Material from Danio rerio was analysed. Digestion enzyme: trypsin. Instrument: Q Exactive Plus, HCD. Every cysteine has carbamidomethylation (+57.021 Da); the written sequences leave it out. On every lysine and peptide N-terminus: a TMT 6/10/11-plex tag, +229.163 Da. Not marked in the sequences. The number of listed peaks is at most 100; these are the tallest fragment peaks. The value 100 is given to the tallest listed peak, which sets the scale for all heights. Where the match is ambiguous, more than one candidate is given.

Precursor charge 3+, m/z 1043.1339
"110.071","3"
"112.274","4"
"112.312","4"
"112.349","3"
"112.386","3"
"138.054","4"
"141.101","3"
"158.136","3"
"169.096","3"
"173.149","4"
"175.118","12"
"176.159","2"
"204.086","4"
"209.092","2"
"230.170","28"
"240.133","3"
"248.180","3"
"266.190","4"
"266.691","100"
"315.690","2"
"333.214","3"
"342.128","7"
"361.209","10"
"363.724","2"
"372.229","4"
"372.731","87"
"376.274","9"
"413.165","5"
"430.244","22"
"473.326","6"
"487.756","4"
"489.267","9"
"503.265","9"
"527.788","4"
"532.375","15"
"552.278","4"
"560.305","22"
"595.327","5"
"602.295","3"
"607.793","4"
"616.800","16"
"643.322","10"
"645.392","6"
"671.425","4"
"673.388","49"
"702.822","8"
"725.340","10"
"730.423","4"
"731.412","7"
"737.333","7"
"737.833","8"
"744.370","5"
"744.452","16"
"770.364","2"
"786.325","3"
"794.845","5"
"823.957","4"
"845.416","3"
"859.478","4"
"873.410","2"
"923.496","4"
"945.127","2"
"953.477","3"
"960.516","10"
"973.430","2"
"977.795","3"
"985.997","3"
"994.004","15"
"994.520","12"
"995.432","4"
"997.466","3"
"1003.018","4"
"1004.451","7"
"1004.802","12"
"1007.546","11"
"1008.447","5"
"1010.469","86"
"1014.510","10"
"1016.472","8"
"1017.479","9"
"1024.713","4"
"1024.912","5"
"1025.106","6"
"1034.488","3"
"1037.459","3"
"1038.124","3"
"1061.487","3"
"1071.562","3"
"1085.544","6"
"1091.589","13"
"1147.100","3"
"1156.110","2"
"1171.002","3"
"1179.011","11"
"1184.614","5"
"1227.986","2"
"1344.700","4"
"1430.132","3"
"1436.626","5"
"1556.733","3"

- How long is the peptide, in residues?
  Residues: 23.

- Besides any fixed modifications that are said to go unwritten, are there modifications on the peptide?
  Yes, report phosphorylation on S13.

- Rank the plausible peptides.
  MQAIPEDAVQEDS[+79.9663]GDEEDDPDKR 99%

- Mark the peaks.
  175.118 -> y_1 | 532.375 -> y_2 | 266.691 -> y_2^2 | 744.452 -> y_4 | 372.731 -> y_4^2 | 859.478 -> y_5 | 430.244 -> y_5^2 | 487.756 -> y_6^2 | 552.278 -> y_7^2 | 616.800 -> y_8^2 | 702.822 -> y_10^2 | 786.325 -> y_11^2 | 361.209 -> b_1 | 489.267 -> b_2 | 560.305 -> b_3 | 673.388 -> b_4 | 1014.510 -> b_7 | 1085.544 -> b_8 | 1184.614 -> b_9 | 1556.733 -> b_12 | 315.690 -> y_3-NH3^2 | 363.724 -> y_4-H2O^2 | 607.793 -> y_8-H2O^2 | 737.333 -> y_11-H3PO4^2 | 794.845 -> y_12-H3PO4^2 | 1008.447 -> y_16-H3PO4^2 | 1179.011 -> y_19-H3PO4^2 | 333.214 -> a_1 | 645.392 -> a_4 | 1010.469 -> parent-H3PO4^3 | 1037.459 -> parent-NH3^3 | 342.128 -> internal PED | 413.165 -> internal PEDA | 230.170 -> whole tag | 737.833 -> y_11-H3PO4^2+i

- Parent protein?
  Histone deacetylase 1 (hdac1, A0A2R8QIW0), residues 382 to 404.

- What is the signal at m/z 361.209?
  m/z: 361.209 | Ion: b_1 | Description: the first residue (M), charge 1+